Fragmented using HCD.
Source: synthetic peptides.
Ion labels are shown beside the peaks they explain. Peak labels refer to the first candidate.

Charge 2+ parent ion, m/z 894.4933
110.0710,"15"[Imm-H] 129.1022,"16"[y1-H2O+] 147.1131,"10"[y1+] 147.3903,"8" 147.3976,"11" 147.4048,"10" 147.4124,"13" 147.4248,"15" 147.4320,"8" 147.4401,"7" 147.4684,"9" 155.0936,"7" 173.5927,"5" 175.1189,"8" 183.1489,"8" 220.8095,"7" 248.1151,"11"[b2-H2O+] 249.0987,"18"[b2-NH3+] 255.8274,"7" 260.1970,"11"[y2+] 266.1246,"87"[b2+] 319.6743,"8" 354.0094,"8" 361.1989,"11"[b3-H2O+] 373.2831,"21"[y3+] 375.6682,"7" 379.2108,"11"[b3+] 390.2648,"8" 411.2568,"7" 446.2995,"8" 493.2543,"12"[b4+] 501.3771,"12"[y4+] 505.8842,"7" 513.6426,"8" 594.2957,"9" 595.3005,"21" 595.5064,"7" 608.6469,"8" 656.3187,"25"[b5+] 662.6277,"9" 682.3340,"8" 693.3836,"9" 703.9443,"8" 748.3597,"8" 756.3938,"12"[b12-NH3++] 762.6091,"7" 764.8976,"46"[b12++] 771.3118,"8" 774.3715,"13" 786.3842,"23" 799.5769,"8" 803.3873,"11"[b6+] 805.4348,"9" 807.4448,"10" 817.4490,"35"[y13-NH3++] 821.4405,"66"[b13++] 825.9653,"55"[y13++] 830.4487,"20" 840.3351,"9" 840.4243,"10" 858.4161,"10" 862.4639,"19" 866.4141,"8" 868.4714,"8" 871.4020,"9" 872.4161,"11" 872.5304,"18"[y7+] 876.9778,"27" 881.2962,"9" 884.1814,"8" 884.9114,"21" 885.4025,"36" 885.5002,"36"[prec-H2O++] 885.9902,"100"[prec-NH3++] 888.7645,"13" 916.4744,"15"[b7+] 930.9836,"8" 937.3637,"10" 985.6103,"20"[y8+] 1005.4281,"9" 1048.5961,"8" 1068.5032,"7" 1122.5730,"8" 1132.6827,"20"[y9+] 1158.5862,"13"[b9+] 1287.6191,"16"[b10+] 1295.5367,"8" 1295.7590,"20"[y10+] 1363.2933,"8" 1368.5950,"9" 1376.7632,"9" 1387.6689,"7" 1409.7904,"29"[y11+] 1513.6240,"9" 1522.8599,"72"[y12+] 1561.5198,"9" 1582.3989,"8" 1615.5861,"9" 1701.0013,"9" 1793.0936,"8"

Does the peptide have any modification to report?
No, nothing to report.

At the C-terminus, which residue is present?
K (lysine).

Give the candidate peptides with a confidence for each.
HQLNYFLNQEKLLK
Certainty: firm, 99%

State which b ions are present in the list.
b2, b3, b4, b5, b6, b7, b9, b10, b12 and b13.

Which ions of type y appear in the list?
y1, y2, y3, y4, y7, y8, y9, y10, y11, y12 and y13.